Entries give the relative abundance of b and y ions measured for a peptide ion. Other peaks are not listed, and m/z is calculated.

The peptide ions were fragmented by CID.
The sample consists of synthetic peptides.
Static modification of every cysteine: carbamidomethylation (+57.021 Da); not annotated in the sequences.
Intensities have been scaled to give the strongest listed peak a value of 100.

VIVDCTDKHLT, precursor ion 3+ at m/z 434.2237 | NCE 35
213.160 13 b2
233.150 1 y2
249.655 1 y4++
307.169 1 y5++
312.228 1 b3
357.693 1 y6++
370.208 1 y3
495.221 4 y8++
498.303 1 y4
534.761 1 b9++
544.756 100 y9++
587.286 1 b5
591.303 1 b10++
601.298 8 y10++
613.330 1 y5
688.333 1 b6
714.378 1 y6
803.360 1 b7
874.409 1 y7

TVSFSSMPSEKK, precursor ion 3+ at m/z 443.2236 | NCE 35
138.108 1 y2++
147.113 1 y1
201.123 7 b2
275.208 1 y2
288.155 1 b3
294.671 1 y5++
360.191 1 y6++
403.707 1 y7++
404.250 1 y3
447.223 1 y8++
491.282 1 y4
520.758 2 y9++
522.256 1 b5
564.274 100 y10++
588.335 1 y5
591.279 1 b11++
609.288 1 b6
613.808 2 y11++
719.376 1 y6
740.328 1 b7
806.408 1 y7
837.381 1 b8
893.440 1 y8
924.413 1 b9
1053.456 1 b10

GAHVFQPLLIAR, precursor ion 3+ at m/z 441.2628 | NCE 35
129.066 1 b2
175.119 1 y1
180.124 1 y3++
183.100 1 b4++
236.666 3 y4++
246.156 5 y2
256.634 1 b5++
266.125 1 b3
320.664 6 b6++
341.734 35 y6++
359.240 28 y3
365.193 1 b4
369.190 20 b7++
425.732 100 b8++
472.324 61 y4
479.298 1 y8++
482.274 28 b9++
512.262 1 b5
528.832 1 y9++
538.816 7 b10++
574.335 1 b11++
585.408 2 y5
640.320 14 b6
682.461 12 y6
737.373 1 b7
850.457 2 b8
963.541 1 b9

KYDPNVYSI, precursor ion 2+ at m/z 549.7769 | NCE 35
219.134 35 y2
292.166 2 b2
309.648 1 b5++
359.182 3 b6++
382.197 67 y3
407.193 20 b3
440.714 9 b7++
481.266 4 y4
484.230 41 b8++
504.245 3 b4
595.309 1 y5
618.288 4 b5
692.361 19 y6
717.357 100 b6
807.388 4 y7
880.420 68 b7
967.452 28 b8
970.452 1 y8